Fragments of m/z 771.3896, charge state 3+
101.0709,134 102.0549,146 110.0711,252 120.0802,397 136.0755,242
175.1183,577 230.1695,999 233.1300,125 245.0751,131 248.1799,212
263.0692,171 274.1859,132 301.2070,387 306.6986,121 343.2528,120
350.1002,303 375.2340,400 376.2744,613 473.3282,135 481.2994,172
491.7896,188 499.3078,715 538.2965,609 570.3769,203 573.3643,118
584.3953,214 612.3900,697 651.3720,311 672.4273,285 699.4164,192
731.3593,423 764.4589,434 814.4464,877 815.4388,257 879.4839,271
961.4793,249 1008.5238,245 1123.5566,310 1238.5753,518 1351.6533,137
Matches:
1) (tmt)-APTISDM(ox)LDDEDLLYTVR - near certain, 99%
PTMs: a TMT 6/10/11-plex tag on the N-terminus and oxidation on M7
Chemical formula: C97[13C]4H163N22[15N]O36S
Mass error: +0.6 ppm
Explained intensity: 72%
Backbone bonds with an ion: 16 of 17
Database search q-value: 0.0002
Residues whose order the peaks leave open: P2-T3
Ions assigned:
102.05	E immonium
136.08	Y immonium
175.12	y1
230.17	intact tag
245.08	int(DE)
263.07	int(DM(ox))
274.19	y2
301.21	b1
350.10	int(SDM(ox))
375.23	y3
481.30	b3-H2O
499.31	b3
538.30	y4
584.40	a4
612.39	b4
651.37	y5
699.42	b5
764.46	y6
814.45	b6
879.48	y7
961.48	b7
1008.52	y8
1123.56	y9
1238.58	y10
1351.65	y11

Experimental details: The origin of the sample is Gallus gallus. Conditions of this sample: strain: specific-pathogen-free chicken; material: bursa of Fabricius; fraction: 5. The peptides result from digestion with trypsin. Mass spectrometer: Q Exactive Plus. Fragmentation method: HCD.